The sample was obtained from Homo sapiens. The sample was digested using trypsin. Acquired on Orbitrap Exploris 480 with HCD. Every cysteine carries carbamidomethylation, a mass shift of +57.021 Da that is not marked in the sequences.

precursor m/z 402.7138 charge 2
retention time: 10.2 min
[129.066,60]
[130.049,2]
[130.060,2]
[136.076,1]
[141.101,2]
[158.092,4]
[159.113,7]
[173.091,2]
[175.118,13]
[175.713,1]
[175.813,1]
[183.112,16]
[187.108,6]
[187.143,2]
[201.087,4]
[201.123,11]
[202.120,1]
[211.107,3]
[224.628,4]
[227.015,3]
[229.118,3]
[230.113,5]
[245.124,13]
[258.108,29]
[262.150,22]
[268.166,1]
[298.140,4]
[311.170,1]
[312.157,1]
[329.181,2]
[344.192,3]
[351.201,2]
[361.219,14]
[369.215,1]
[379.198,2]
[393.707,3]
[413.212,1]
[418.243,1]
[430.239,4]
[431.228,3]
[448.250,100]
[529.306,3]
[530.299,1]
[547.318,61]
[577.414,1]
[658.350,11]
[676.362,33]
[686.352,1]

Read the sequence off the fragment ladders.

The precursor has m/z 402.7138 and charge 2+, which gives a neutral mass of 803.413 Da.

y series, read from the C-terminus, starting from water plus a proton (19.018):
y1 175.118: +156.100 = R
y3 361.219: +186.101 = maybe S + V; order not shown
y4 448.250: +87.031 = S
y5 547.318: +99.068 = V
y6 676.362: +129.044 = E
From the last y ion to the whole peptide (MH+): 128.06 = Q

Result: QEVS<gap 186.101>R, incomplete where a mass is shown.

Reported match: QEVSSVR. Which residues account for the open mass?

SV weighs 186.100, for the gap of 186.101.
Whole peptide: calculated 803.414 Da, measured 803.413.

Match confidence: 0.98
Fragment ions:
y1-NH3+ 158.092
int VS-CO 159.113
y1+ 175.118
int VS 187.108
int EV-CO 201.123
int EV-H2O 211.107
y4++ 224.628
int EV 229.118
a2+ 230.113
b2+ 258.108
a3+ 329.181
y3-NH3+ 344.192
y3+ 361.219
p-H2O++ 393.707
y4-H2O+ 430.239
y4-NH3+ 431.228
y4+ 448.250
y5-H2O+ 529.306
y5+ 547.318
y6-H2O+ 658.350
y6+ 676.362